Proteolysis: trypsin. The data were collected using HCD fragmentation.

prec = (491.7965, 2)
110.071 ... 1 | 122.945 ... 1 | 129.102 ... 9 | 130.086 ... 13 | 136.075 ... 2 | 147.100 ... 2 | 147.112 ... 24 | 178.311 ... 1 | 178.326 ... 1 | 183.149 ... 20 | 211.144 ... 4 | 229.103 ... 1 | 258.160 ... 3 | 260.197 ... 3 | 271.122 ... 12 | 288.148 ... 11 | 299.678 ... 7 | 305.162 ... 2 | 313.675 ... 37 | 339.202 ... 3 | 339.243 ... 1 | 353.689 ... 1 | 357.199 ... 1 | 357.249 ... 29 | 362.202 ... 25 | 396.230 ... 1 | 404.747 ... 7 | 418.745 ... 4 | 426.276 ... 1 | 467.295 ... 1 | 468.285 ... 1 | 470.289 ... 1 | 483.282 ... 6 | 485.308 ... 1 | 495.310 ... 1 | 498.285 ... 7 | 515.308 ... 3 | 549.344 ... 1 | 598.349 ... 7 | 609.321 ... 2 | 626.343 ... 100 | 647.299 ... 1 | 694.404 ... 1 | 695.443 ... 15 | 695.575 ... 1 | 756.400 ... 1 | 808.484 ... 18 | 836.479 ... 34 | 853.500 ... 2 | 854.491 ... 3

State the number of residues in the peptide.
Length: 8 residues.

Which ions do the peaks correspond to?
147.112: y1 +K, 260.197: y2 +I, 357.249: y3 +P, 485.308: y4 +Q, 695.443: y6 +PL, 426.276: y7^2 +R, 288.148: b2 +MR, 498.285: b4 +PL, 626.343: b5 +Q, 313.675: b5^2, 362.202: b6^2 +P, 836.479: b7 +I, 418.745: b7^2, 129.102: y1-18, 130.086: y1-17, 467.295: y4-18, 468.285: y4-17, 271.122: b2-17, 609.321: b5-17, 305.162: b5-17^2, 353.689: b6-17^2, 470.289: a4, 598.349: a5, 808.484: a7, 483.282: prec-17^2, 183.149: int PL-28, 211.144: int PL, 339.202: int PLQ

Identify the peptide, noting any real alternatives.
  MRPLQPIK (confidence 0.99)

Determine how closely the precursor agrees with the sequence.
With a calculated m/z of 491.7970, the error comes to -0.9 ppm.